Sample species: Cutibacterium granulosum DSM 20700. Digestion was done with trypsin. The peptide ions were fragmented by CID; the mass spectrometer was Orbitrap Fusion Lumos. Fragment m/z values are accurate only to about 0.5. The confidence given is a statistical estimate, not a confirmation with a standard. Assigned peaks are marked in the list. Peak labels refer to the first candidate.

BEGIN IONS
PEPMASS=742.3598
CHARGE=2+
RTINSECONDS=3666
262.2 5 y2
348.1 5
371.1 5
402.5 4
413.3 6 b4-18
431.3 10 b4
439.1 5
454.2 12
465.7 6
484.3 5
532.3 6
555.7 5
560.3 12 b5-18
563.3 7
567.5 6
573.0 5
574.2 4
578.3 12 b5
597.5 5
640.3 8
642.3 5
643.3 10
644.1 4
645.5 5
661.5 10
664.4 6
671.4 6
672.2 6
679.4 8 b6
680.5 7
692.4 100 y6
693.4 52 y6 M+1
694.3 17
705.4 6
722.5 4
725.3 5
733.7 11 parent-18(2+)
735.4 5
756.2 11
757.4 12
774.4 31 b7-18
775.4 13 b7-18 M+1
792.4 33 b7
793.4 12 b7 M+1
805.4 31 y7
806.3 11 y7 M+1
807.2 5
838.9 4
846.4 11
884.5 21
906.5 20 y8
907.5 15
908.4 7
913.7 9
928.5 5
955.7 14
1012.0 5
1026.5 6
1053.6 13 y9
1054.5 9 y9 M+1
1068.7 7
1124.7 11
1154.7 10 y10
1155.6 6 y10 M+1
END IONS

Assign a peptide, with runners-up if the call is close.
1) TDITFTLPMSDSR (99%)

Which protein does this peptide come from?
Aspartokinase (L860_06625, A0A9X5LTA7), residues 314 to 326.